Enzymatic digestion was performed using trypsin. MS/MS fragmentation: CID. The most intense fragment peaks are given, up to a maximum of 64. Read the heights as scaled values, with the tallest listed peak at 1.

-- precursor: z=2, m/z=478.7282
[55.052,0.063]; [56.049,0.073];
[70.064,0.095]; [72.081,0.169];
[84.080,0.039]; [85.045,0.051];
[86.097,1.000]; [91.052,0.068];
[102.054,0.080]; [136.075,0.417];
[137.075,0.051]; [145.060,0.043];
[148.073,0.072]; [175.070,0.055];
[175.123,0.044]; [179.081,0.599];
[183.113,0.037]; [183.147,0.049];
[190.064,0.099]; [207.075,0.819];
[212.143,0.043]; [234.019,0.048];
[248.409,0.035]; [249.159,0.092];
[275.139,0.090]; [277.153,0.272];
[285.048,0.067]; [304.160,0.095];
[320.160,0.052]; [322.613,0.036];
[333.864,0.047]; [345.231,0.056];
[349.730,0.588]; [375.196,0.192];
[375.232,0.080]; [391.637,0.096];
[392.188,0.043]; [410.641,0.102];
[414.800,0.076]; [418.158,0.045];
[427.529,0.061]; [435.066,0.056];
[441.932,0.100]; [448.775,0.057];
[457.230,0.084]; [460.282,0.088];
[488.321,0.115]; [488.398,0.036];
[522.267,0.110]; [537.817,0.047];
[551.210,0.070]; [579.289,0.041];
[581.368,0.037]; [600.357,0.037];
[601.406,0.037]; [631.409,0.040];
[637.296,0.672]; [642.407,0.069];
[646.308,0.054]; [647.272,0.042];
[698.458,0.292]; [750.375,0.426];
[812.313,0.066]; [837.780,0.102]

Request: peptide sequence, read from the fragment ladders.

The neutral mass is 955.442 Da for the 2+ precursor at m/z 478.7282.

y ions read from the C-terminal end; the starting point is water plus a proton (19.018):
y2 304.160: +285.142 = a gap, perhaps E + R, or V + W
y3 375.196: +71.036 = A
y4 522.267: +147.071 = F
y5 637.296: +115.029 = D
y6 750.375: +113.079 = L/I
From the end of the y ladder to the whole peptide (MH+): 206.07 = Y with the terminal +43.01

Series: b; read from: N-terminus; start: a proton (1.007):
b1 207.075: +206.068 = Y with the terminal +43.01
b2 320.160: +113.085 = L/I

Putting the steps together: (carb)-YLDFA[285.142]. This is not a full sequence. Mass does not tell L from I, so L stands for either.

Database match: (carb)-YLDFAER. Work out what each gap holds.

285.142 Da is ER, whose residues add up to 285.144.
Whole peptide: calculated 955.440 Da, measured 955.442.

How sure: strong
Ion assignments: y2 304.16, y3 375.20, y4 522.27, y5 637.30, y6 750.38, b1 207.08, b2 320.16, a1 179.08, immonium L/I 86.10, immonium E 102.05, immonium Y 136.08